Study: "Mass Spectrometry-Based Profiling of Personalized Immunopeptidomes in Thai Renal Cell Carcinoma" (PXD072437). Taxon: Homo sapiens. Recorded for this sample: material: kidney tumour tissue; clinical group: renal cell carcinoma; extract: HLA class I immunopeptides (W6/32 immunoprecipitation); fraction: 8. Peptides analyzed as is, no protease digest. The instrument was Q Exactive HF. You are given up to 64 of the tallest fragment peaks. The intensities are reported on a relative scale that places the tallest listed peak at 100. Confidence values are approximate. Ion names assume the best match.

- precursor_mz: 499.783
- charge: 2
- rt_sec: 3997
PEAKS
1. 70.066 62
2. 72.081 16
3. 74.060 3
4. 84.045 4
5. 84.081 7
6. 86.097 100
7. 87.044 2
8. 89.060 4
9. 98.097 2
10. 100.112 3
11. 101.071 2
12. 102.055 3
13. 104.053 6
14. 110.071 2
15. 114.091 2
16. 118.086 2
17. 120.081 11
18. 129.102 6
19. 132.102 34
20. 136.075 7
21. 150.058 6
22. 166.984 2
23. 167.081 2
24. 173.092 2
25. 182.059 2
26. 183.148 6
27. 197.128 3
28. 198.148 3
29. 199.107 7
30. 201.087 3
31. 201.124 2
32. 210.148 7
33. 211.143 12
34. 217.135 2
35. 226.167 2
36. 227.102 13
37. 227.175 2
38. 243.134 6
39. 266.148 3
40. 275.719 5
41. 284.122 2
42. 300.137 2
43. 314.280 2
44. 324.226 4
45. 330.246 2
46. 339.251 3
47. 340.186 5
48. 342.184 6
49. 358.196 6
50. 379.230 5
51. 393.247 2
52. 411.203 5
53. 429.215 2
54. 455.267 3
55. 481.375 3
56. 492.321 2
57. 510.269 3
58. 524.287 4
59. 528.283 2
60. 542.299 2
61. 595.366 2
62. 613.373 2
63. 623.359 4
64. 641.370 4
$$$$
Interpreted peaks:
70.066,immonium P
72.081,immonium V
84.045,immonium E-H2O
86.097,immonium L/I
102.055,immonium E
104.053,immonium M
114.091,y1-H2O
132.102,y1
183.148,a2
197.128,internal VP
199.107,internal PE-CO
211.143,b2
227.102,internal PE
243.134,y2-H2O
324.226,b3
340.186,y3-H2O
342.184,internal PLM
358.196,y3
429.215,internal PLMS
455.267,b4
524.287,b5-H2O
528.283,internal PLMSV
542.299,b5
613.373,a6
623.359,b6-H2O
641.370,b6
Possible peptides:
1. LPLMSVPEI | 99%
Mods: none
Matched intensity: 72%
Backbone bonds with an ion: 6 of 8
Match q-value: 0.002
Protein: Galactose-1-phosphate uridylyltransferase (GALT, P07902)
Location: 139-147
Organism: Homo sapiens
Observed mass: 997.551 Da